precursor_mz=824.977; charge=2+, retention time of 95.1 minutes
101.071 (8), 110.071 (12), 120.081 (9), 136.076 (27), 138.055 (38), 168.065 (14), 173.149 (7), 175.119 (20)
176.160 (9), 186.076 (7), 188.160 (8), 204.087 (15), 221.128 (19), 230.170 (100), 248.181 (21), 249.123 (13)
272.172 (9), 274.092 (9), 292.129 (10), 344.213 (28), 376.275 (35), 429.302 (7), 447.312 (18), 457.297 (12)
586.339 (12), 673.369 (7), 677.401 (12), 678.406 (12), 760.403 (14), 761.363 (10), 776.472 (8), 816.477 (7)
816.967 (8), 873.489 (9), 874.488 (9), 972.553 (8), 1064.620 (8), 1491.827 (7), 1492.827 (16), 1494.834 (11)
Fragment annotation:
y1 +K[+229.1629]	376.275
y2 +A	447.312
y4 +TE	677.401
y5 +V	776.472
b1 +[+229.1629]-N	344.213
b2 +L	457.297
b3 +E	586.339
b4 +S	673.369
b5 +S	760.403
b6 +I	873.489
b7 +V	972.553
a2	429.302
tag ion	230.170
b6 isotope	874.488
Best match: [+229.1629]-NLESSIVTEAK[+229.1629] (99%)
Mods: a TMT 6/10/11-plex tag on the N-terminus and a TMT 6/10/11-plex tag on K11; Formula: C66[13C]8H127N15[15N]2O24; Monoisotopic mass: 1647.9449 Da; Bond coverage: 9 of 10; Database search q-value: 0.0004; Source protein: Coiled-coil domain-containing protein R3HCC1L (R3hcc1l, Q8BJM3); Location: 198-208; Taxon: Mus musculus; Residues the ladder does not order: T8-E9

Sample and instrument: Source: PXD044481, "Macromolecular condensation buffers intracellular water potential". Organism: Mus musculus. The proteins were cleaved with trypsin. Acquisition details: instrument Q Exactive, fragmentation HCD.